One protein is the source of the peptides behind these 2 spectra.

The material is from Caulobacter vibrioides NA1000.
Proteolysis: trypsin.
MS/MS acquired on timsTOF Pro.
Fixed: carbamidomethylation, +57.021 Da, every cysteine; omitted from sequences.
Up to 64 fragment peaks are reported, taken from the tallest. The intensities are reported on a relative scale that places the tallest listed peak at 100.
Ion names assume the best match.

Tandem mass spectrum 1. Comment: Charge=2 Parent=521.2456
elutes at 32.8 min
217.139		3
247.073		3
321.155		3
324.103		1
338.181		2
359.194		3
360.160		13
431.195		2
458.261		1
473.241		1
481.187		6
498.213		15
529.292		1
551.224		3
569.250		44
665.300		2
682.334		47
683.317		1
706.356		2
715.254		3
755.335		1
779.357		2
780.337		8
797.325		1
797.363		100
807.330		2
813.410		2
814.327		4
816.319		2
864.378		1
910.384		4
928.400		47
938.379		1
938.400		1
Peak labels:
338.181  y2 +YR
498.213  y3 +C
569.250  y4 +A
682.334  y5 +L
797.363  y6 +D
928.400  y7 +M
360.160  b3 +LMD
473.241  b4 +L
321.155  y2-NH3
481.187  y3-NH3
665.300  y5-NH3
779.357  y6-H2O
780.337  y6-NH3
910.384  y7-H2O
217.139  a2
247.073  internal MD
324.103  internal CY
431.195  internal MDLA
Suggested sequence: LMDLACYR
Confidence: confident
Competing matches: none found

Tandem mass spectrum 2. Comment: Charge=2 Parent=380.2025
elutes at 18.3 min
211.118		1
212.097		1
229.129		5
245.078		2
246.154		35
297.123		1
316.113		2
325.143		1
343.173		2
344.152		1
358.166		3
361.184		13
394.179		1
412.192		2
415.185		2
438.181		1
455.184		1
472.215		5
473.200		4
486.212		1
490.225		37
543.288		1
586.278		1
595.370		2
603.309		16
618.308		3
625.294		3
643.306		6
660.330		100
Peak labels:
246.154  y2 +AR
361.184  y3 +D
490.225  y4 +E
603.309  y5 +I
660.330  y6 +G
229.129  y2-NH3
343.173  y3-H2O
344.152  y3-NH3
472.215  y4-H2O
473.200  y4-NH3
586.278  y5-NH3
643.306  y6-NH3
245.078  internal ED
316.113  internal EDA
Suggested sequence: VGIEDAR
Confidence: confident
Competing matches: none found

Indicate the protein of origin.
Small ribosomal subunit protein uS13 (rpsM, B8H4F6).

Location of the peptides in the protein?
VGIEDAR (37-43), LMDLACYR (81-88).

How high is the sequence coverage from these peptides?
Of the 122 residues in the protein, the peptides cover 15, or 12%.